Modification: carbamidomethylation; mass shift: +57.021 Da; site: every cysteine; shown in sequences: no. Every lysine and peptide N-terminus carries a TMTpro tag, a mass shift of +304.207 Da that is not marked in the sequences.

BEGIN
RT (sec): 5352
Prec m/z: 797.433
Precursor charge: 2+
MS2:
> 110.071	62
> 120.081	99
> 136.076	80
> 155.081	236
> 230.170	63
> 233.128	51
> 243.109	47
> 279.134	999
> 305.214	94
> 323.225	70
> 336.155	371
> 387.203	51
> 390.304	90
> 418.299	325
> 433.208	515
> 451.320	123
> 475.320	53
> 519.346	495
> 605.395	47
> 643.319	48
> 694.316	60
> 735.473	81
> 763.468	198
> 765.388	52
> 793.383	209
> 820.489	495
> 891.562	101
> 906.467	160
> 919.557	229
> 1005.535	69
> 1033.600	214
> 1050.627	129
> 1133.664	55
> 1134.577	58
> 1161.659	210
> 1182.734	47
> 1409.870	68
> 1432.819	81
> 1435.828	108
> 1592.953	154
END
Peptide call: ITPFGVNQPGPY
Confidence in the match: high, 99%
Other candidates: nothing close
Molecular formula: C69[13C]7H113N15[15N]2O20
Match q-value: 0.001
Protein match: T-cell immunomodulatory protein (Itfg1, Q8R4E1)
Cleavage: one end was not made by the enzyme
Peak labels: 120.08 -> imm(F), 136.08 -> imm(Y), 155.08 -> int(PG), 243.11 -> int(NQ), 279.13 -> y2+, 305.21 -> whole tag, 336.16 -> y3+, 390.30 -> a1+, 418.30 -> b1+, 433.21 -> y4+, 519.35 -> b2+, 643.32 -> int(PFGVNQ), 735.47 -> a4+, 763.47 -> b4+, 820.49 -> b5+, 891.56 -> a6+, 919.56 -> b6+, 1033.60 -> b7+, 1133.66 -> a8+, 1161.66 -> b8+

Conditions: The sample was prepared from Rattus norvegicus. Recorded for this sample: material: hippocampus; time: aged (70 weeks old at start); tmt mix: ethanol gavage and water gavage rats; fraction: 11. The peptides come from proteins digested with trypsin. The data come from Q Exactive HF.